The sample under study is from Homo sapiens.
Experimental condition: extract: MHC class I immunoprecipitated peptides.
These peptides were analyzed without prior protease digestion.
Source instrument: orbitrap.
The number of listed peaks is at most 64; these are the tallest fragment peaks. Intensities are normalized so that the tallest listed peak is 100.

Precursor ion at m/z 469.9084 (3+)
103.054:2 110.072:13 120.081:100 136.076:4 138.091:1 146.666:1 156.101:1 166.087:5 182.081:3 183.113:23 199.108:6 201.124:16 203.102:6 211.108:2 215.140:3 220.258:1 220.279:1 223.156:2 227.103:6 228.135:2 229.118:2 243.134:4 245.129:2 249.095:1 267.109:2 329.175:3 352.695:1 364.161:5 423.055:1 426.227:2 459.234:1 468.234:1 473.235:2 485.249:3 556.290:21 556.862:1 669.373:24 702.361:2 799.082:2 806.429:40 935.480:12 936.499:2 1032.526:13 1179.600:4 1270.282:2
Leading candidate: EVFPEHLARFY
Match confidence: 99%
PTMs: none | Monoisotopic mass: 1406.6983 Da | Precursor error: +3.6 ppm | Intensity explained: 81% | Bond coverage: 8 of 10 | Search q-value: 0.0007 | Taxon: Homo sapiens
Fragment assignments: immonium H (110.072); immonium F (120.081); immonium Y (136.076); y1 (182.081); PE-CO internal (199.108); a2 (201.124); b2-H2O (211.108); PE internal (227.103); b2 (229.118); FP internal (245.129); EH internal (267.109); PEH internal (364.161); y7-H2O^2+ (459.234); y7^2+ (468.234); b4 (473.235); y3 (485.249); y4 (556.290); y5 (669.373); y6 (806.429); y7 (935.480); y8 (1032.526); y9 (1179.600)